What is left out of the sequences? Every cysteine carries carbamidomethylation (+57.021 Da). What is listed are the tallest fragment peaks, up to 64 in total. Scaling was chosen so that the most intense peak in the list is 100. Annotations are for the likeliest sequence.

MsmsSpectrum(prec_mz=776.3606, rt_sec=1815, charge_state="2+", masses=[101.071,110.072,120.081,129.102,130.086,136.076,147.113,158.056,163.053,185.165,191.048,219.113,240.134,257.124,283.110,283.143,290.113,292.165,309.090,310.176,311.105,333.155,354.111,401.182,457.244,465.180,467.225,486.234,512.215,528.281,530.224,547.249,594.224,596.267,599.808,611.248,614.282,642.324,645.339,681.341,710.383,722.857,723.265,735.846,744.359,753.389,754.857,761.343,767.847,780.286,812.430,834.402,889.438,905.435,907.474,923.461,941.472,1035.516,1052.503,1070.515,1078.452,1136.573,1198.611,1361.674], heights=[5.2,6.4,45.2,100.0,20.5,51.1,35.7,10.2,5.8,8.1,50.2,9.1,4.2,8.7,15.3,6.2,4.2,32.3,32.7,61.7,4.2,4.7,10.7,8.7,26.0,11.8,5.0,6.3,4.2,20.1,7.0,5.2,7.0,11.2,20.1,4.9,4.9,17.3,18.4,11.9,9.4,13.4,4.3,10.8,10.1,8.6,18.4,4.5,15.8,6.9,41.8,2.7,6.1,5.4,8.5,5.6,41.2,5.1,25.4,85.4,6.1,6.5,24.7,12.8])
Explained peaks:
y1-H2O	129.102
y9	1070.515
y2	310.176
immonium Y	136.076
b1	191.048
immonium F	120.081
y7	812.430
y8	941.472
y1	147.113
y2-H2O	292.165
y3	457.244
y9-H2O	1052.503
y10	1198.611
y1-NH3	130.086
y4	528.281
y10++	599.808
y5	642.324
precursor-NH3++	767.847
y11	1361.674
y11++	681.341
b3-NH3	465.180
b2	354.111
precursor-CH4SO++	744.359
internal AF	219.113
b4-NH3	594.224
b6-NH3	780.286
b9-NH3	1078.452
a1	163.053
y8-H2O	923.461
b4-CH4SO	547.249
b4	611.248
internal NAF	333.155
b5-NH3	723.265
b2-CH4SO	290.113
ID: (+43.01)-M(+15.99)YKEEGLNAFYK [0.90]
Mods: carbamylation on the N-terminus and oxidation on M1
Elemental formula: C70H102N16O22S
Monoisotopic mass: 1550.7075 Da
Bond coverage: 10 of 11
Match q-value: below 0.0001
Species: Mus musculus
Precursor neutral mass: 1550.707 Da
Order not fixed by the main ion series: G6-L7

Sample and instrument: In terms of species, the sample is from Mus musculus. Sample details: strain: NIH3T3; material: cell lysate; extract: biotinylated 20(S)-hydroxycholesterol probe pulldown. The protease used was trypsin. Fragmented using HCD.